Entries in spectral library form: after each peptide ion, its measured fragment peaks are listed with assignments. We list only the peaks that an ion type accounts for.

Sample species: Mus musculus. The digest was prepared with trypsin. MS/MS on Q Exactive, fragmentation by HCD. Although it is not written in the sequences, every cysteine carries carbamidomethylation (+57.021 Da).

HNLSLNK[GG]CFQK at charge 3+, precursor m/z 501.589
110.0714 / 100 imm H
120.0809 / 43 imm F
129.1023 / 83 y1-H2O
130.0863 / 39 y1-NH3
133.0431 / 13 imm C(cam)
147.1126 / 65 y1
173.1283 / 73 internal-LS-CO
183.1124 / 9 internal-LS-H2O
200.1392 / 14 internal-NL-CO
201.1231 / 92 internal-LS
228.1340 / 12 internal-NL
235.0824 / 10 b2-NH3
252.1084 / 53 b2
257.1602 / 16 y2-H2O
258.1440 / 24 y2-NH3
275.1705 / 18 y2
276.1341 / 8 internal-FQ
280.1113 / 11 internal-CF-CO
297.1556 / 5 internal-NLS-H2O
308.1064 / 8 internal-CF
315.1670 / 8 internal-NLS
347.1823 / 20 b3-H2O
357.1853 / 4 internal-NK[GG]
365.1922 / 29 b3
412.7069 / 4 y5++
422.2390 / 27 y3
434.2130 / 35 b4-H2O
436.1638 / 8 internal-CFQ
452.2259 / 60 b4
452.7352 / 11 b7-NH3++
461.2454 / 9 b7++
547.3003 / 19 b5-H2O
565.2375 / 8 y4-NH3
582.2685 / 59 y4
679.3513 / 25 b6
824.4109 / 22 y5
921.4290 / 5 y6-NH3
938.4422 / 12 y6
Probability: 99%

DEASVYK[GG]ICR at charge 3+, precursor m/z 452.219
102.0553 / 14 imm E
131.0813 / 14 internal-AS-CO
136.0754 / 48 imm Y
158.0917 / 4 y1-NH3
159.0764 / 14 internal-AS
159.1123 / 25 internal-SV-CO
175.1186 / 51 y1
187.1082 / 10 internal-SV
217.0816 / 100 a2
240.1335 / 21 internal-ASV-H2O
245.0762 / 65 b2
258.1443 / 5 internal-ASV
316.1131 / 10 b3
328.2335 / 21 internal-K[GG]I-CO
335.1486 / 40 y2
345.6887 / 14 y4++
356.2296 / 13 internal-K[GG]I
385.1341 / 11 b4-H2O
403.1439 / 5 b4
427.2209 / 45 y5++
448.2328 / 72 y3
476.7549 / 4 y6++
484.1980 / 3 b5-H2O
520.2710 / 4 y7++
690.3705 / 39 y4
853.4330 / 65 y5
Probability: 99%